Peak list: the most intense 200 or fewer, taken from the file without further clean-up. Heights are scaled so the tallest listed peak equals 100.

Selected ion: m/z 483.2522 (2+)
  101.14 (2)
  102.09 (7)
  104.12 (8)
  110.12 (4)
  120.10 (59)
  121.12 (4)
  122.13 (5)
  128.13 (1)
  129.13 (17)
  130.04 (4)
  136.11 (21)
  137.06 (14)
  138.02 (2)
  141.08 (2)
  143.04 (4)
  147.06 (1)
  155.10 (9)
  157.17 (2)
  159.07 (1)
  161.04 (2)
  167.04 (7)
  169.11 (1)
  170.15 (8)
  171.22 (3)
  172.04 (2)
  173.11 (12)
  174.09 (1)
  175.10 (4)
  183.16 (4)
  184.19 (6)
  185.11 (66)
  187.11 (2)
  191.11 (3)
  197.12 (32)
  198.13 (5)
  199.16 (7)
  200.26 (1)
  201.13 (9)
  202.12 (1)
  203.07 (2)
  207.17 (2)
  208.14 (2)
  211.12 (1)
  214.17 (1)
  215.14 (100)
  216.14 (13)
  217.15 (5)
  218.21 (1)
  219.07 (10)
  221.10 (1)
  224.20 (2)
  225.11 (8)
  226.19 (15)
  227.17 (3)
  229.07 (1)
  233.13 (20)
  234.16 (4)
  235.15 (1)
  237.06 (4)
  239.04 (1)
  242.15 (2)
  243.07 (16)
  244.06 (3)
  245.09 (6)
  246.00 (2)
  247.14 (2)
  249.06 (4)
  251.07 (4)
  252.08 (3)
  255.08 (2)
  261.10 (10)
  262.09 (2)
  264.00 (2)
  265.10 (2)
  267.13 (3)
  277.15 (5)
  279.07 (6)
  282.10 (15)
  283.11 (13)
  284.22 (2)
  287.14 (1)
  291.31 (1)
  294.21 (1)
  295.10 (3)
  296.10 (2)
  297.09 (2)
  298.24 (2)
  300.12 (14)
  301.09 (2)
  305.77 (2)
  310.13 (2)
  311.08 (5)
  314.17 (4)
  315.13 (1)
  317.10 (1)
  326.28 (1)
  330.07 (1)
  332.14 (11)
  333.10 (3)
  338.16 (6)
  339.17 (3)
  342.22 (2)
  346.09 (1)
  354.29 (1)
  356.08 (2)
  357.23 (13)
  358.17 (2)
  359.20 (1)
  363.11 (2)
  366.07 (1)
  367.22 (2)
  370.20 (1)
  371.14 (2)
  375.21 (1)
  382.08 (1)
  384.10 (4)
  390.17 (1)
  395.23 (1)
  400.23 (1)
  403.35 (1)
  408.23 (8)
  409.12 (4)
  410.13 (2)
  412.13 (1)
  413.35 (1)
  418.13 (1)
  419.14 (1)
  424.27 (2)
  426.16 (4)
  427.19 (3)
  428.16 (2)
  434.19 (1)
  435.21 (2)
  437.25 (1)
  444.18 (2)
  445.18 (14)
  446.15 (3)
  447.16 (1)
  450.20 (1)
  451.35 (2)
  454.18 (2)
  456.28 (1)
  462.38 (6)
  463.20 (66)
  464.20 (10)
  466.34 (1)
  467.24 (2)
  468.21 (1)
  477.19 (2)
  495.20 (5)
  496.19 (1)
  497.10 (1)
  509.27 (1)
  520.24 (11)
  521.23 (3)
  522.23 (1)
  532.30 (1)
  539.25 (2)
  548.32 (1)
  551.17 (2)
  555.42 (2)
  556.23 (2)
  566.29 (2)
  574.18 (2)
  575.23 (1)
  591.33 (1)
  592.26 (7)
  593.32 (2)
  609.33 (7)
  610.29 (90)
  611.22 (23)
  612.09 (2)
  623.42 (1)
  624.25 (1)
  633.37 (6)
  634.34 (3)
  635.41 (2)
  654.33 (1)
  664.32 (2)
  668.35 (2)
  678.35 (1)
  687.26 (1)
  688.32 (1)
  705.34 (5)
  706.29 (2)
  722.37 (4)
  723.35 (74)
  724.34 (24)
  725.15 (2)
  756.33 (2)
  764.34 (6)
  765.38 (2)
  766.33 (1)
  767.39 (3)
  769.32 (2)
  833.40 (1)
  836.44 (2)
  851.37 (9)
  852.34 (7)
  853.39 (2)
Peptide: EILFYDR[+10.0083]
Confidence: 99%
Next best: none found
Calculated monoisotopic mass: 964.4894 Da
Share of listed intensity explained: 51%
Bonds covered: 6 of 6
Protein: RNA cytosine C(5)-methyltransferase NSUN2 (NSUN2, Q08J23)
Position in protein: 258-264
Protein's organism: Homo sapiens
What each peak is:
215.14	a2
610.29	y4
723.35	y5
185.11	y1
463.20	y3
120.10	imm. F
724.34	y5 iso1
611.22	y4 iso1
136.11	imm. Y
243.07	b2
282.10	y2-H2O
300.12	y2
445.18	y3-H2O
464.20	y3 iso1
225.11	b2-H2O
592.26	y4-H2O
102.09	a1
338.16	b3-H2O
705.34	y5-H2O
836.44	y6
593.32	y4-H2O iso1

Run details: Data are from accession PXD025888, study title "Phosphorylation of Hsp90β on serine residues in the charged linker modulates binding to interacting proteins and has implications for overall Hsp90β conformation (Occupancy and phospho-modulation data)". Sample organism: Homo sapiens. The instrument used was Orbitrap Fusion. MS2 resolution: low (0.5 m/z tolerance).